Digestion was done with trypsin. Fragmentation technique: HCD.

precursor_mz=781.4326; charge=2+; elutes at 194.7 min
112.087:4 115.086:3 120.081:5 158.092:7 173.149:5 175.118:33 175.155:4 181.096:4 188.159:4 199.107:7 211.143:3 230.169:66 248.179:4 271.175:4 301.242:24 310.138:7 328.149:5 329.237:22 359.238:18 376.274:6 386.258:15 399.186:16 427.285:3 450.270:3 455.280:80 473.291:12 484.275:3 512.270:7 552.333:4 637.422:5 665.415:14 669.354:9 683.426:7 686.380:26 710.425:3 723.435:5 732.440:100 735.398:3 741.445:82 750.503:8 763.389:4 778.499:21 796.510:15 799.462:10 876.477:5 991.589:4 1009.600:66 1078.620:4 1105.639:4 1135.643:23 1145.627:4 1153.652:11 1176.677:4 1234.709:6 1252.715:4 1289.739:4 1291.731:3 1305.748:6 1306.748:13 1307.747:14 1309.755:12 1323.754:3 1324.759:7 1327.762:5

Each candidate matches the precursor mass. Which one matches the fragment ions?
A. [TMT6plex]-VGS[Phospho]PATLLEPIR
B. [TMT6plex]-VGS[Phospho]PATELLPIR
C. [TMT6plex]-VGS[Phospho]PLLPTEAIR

Selected: C, [TMT6plex]-VGS[Phospho]PLLPTEAIR.

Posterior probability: 99%
Marked peaks: imm. R-NH3 112.087 | y(1)-NH3 158.092 | y(1) 175.118 | internal PT-H2O 181.096 | internal PT 199.107 | internal PL 211.143 | whole tag 230.169 | y(2)-NH3 271.175 | a(1) 301.242 | internal PTE-H2O 310.138 | internal PTE 328.149 | b(1) 329.237 | y(3) 359.238 | b(2) 386.258 | internal PTEA 399.186 | b(3)-H3PO4 455.280 | internal PTEAI 512.270 | b(4)-H3PO4 552.333 | b(5)-H3PO4 665.415 | y(6)-NH3 669.354 | y(6) 686.380 | p-H3PO4++ 732.440 | a(5) 735.398 | b(5) 763.389 | b(6)-H3PO4 778.499 | y(7) 799.462 | b(6) 876.477 | y(9)-H2O 991.589 | y(9) 1009.600 | y(10)-H3PO4 1078.620 | b(9)-H3PO4 1105.639 | y(11)-H3PO4 1135.643 | b(10)-H3PO4 1176.677